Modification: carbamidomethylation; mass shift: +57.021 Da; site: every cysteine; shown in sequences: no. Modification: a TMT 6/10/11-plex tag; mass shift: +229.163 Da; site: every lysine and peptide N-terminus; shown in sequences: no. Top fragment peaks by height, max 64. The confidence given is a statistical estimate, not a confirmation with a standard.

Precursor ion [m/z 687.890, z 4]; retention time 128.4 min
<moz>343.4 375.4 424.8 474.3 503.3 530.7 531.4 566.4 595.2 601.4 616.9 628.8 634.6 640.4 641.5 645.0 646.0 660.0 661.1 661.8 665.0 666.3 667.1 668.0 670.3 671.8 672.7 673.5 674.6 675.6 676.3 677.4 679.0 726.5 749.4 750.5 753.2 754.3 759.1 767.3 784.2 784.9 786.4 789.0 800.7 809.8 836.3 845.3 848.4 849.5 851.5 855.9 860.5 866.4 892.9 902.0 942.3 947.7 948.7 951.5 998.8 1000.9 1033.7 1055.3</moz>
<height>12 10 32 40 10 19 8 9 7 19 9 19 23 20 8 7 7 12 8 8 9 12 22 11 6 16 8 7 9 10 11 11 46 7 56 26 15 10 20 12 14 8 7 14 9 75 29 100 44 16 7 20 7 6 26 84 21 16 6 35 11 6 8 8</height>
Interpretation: GDYLAVVLATQGHTQVLIHQLSR
Chance of being right: 99%
Modifications: only the fixed ones
Molecular formula: C120[13C]4H203N34[15N]O35
Matched intensity: 50%
Bonds covered: 10 of 22
Organism: Homo sapiens
Neutral mass: 2747.531 Da
Ions assigned:
845.3 → y15++
902.0 → y16++
809.8 → y14++
749.4 → b5+
848.4 → b6+
474.3 → b7++
951.5 → y17++
424.8 → b6++
750.5 → b5+ isotope
640.4 → y5+
759.1 → y13++
666.3 → y11++
998.8 → b17++
375.4 → y3+ or b5++
503.3 → y4+
1055.3 → b18++
641.5 → y5+ isotope

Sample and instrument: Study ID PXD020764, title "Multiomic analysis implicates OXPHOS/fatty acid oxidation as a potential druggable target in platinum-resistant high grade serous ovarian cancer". Sample species: Homo sapiens. Sample details: material: cells; health: high grade serous ovarian cancer; extract: acetyl-lysine peptide enrichment (acetylome); multiplexed conditions: cell line pairs (platinum-sensitive and resistant), carboplatin 8 h, 24 h or vehicle, plus bridge channel. The protease used was trypsin. The instrument was Orbitrap Fusion, and the fragmentation method was CID. Fragment m/z values are accurate only to about 0.5.